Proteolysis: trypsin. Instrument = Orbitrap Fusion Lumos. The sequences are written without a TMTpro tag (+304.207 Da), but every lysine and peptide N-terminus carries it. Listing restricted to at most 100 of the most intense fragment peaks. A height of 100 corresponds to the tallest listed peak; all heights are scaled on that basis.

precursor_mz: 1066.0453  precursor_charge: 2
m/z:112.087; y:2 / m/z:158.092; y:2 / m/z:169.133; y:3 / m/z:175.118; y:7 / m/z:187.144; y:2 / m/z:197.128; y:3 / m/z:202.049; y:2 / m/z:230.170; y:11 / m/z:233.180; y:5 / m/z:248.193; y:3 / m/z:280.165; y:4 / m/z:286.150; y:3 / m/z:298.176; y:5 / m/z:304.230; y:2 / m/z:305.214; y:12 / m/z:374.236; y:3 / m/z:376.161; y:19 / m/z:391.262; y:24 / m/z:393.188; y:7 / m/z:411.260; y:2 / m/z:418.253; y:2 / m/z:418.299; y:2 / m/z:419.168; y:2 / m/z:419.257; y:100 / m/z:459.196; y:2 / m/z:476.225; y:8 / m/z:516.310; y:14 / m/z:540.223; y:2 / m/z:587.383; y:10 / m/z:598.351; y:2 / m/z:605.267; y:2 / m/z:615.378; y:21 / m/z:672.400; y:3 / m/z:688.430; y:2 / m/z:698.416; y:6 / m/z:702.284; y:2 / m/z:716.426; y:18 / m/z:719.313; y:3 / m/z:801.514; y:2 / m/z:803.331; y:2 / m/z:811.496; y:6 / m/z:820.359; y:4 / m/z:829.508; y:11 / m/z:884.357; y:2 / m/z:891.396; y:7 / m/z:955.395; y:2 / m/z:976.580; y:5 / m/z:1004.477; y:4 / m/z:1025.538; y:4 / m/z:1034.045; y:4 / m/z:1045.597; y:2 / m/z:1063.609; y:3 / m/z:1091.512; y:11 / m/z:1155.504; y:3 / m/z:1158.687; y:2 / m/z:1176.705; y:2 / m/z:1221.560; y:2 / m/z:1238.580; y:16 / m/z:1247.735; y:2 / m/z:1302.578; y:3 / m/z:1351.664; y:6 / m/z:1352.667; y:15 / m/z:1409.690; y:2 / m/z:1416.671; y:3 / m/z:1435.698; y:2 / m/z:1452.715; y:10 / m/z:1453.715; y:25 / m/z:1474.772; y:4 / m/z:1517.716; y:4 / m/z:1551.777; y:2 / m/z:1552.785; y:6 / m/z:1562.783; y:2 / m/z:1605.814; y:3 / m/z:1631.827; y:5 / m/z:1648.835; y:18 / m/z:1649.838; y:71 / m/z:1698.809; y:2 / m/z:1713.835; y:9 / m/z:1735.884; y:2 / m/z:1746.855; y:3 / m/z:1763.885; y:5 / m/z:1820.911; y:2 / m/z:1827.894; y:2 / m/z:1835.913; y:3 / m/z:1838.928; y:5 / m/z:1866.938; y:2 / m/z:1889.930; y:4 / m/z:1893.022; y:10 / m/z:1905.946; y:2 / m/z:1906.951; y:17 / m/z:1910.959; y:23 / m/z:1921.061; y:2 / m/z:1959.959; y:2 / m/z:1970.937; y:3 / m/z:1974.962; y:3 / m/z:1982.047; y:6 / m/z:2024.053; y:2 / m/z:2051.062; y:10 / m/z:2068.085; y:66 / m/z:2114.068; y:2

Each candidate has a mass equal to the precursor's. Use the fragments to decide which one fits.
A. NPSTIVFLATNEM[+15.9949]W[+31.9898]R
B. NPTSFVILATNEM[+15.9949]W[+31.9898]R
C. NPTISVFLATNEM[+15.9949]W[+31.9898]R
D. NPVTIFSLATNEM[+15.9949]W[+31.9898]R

D. Matched b and y ions per candidate: 10 for A, 10 for B, 10 for C and 16 for D.

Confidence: highly likely
Peak annotations: 112.087 = Imm-R-17; 158.092 = y_1-17; 175.118 = y_1; 280.165 = internal PVT-18; 298.176 = internal PVT; 305.214 = intact tag; 376.161 = y_2-17; 391.262 = a_1; 393.188 = y_2; 411.260 = internal PVTI; 419.257 = b_1; 476.225 = y_3-64; 516.310 = b_2; 540.223 = y_3; 587.383 = a_3; 598.351 = b_3-17; 605.267 = y_4-64; 615.378 = b_3; 688.430 = a_4; 698.416 = b_4-18; 716.426 = b_4; 719.313 = y_5-64; 801.514 = a_5; 811.496 = b_5-18; 820.359 = y_6-64; 829.508 = b_5; 884.357 = y_6; 891.396 = y_7-64; 955.395 = y_7; 976.580 = b_6; 1004.477 = y_8-64; 1034.045 = precursor-64^2+; 1045.597 = b_7-18; 1063.609 = b_7; 1091.512 = y_9-64; 1155.504 = y_9; 1158.687 = b_8-18; 1176.705 = b_8; 1238.580 = y_10-64; 1247.735 = b_9; 1302.578 = y_10; 1351.664 = y_11-64; 1452.715 = y_12-64; 1551.777 = y_13-64; 1648.835 = y_14-64